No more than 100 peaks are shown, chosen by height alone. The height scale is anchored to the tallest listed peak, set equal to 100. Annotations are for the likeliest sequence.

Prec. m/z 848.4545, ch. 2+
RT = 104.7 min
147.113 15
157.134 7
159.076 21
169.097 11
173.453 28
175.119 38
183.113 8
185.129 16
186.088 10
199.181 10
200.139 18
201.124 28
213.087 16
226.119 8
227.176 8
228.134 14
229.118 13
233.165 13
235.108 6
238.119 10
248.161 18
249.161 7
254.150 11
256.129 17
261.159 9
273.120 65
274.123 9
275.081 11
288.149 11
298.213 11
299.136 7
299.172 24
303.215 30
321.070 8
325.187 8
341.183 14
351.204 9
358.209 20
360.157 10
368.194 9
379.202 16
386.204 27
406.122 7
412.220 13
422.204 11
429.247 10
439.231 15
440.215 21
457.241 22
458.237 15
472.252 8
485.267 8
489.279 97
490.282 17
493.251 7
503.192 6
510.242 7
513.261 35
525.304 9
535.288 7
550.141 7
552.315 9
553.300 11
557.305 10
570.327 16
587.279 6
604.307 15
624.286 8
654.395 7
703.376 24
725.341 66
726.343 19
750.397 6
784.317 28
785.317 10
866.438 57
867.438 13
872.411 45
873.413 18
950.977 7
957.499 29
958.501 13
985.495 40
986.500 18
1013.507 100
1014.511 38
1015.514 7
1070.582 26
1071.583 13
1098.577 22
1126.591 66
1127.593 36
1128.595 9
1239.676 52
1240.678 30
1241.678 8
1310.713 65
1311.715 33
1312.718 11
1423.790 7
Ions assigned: 175.12 = y1 +R | 303.22 = y2 +K | 489.28 = y4 +GE | 604.31 = y5 +D | 703.38 = y6 +V | 866.44 = y7 +Y | 1013.51 = y8 +F | 1126.59 = y9 +L | 1239.68 = y10 +L | 1310.71 = y11 +A | 1423.79 = y12 +I | 159.08 = b2 +SA | 273.12 = b3 +N | 386.20 = b4 +I | 457.24 = b5 +A | 570.33 = b6 +L | 472.25 = y4-NH3 | 587.28 = y5-NH3 | 368.19 = b4-H2O | 439.23 = b5-H2O | 440.22 = b5-NH3 | 552.32 = b6-H2O | 553.30 = b6-NH3 | 358.21 = a4 | 429.25 = a5 | 157.13 = int(IA-CO) | 185.13 = int(IA) | 186.09 = int(AN) | 199.18 = int(LL-CO) | 200.14 = int(NI-CO) | 227.18 = int(LL) | 228.13 = int(NI) | 233.17 = int(LF-CO) | 261.16 = int(LF) | 298.21 = int(IAL) | 299.17 = int(ANI) | 274.12 = b3 isotope | 490.28 = y4 isotope | 867.44 = y7 isotope | 1014.51 = y8 isotope | 1015.51 = y8 2nd isotope | 1127.59 = y9 isotope | 1128.60 = y9 2nd isotope | 1240.68 = y10 isotope | 1241.68 = y10 2nd isotope | 1311.72 = y11 isotope | 1312.72 = y11 2nd isotope
Candidate sequences:
  SANIALLFYVDGEKR (near certain)
Mods: none; Chemical formula: C77H122N20O23; Calculated mass: 1694.8992 Da; Error: -2.8 ppm; Bond coverage: 12 of 14; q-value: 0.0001; Source protein: Large ribosomal subunit protein uL2 (rplB, Q8RIF8); Protein positions: 88-102; Order taken from the database: S1-A2, G12-E13

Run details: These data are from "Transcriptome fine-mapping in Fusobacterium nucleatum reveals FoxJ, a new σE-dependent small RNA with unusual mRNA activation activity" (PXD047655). The sample comes from Fusobacterium nucleatum subsp. nucleatum ATCC 23726. Recorded for this sample: strain: ATCC 23726; material: cells; genome: NZ_CP028109.1. Digestion of the proteins employed trypsin. The peptide ions were fragmented by HCD; the mass spectrometer was Orbitrap Fusion.